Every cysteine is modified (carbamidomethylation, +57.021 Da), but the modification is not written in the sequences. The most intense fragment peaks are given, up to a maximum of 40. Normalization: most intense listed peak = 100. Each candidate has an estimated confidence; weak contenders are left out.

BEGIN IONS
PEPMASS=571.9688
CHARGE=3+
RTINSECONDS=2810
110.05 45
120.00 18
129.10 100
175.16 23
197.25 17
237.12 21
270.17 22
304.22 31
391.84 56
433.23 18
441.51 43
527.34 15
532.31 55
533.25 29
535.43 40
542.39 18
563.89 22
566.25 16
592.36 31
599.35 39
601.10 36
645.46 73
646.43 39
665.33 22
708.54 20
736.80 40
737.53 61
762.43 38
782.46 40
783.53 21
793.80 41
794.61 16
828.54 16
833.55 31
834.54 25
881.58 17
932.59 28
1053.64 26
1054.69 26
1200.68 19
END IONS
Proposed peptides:
1) KLGSGAFGDVHLVEER (firm, 99%)
Modifications: none
Calculated mass: 1712.8846 Da
Precursor error: -0.0 ppm
Intensity explained: 61%
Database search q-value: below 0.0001
Protein: non-specific serine/threonine protein kinase (CDPK6, S8EQY1)
Residues: 1042-1057
Species: Toxoplasma gondii
Fragment assignments: {"imm. H": 110.05, "y1": 175.16, "y2": 304.22, "y6^2": 391.84, "y3": 433.23, "y7^2": 441.51, "y9^2": 527.34, "y4": 532.31, "b11^2": 535.43, "precursor-H2O^3": 566.25, "y10^2": 601.10, "y5": 645.46, "y5 13C": 646.43, "y12^2": 665.33, "y13^2": 708.54, "y14^2": 736.80, "y6": 782.46, "y6 13C": 783.53, "y15^2": 793.80, "b9": 833.55, "y7": 881.58, "b10": 932.59, "y9": 1053.64, "y10": 1200.68}

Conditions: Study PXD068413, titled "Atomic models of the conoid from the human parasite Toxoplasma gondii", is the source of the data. The sample material stems from Toxoplasma gondii. The enzyme used for digestion was trypsin. The instrument in this experiment was Orbitrap Eclipse. Fragment m/z values are accurate only to about 0.5.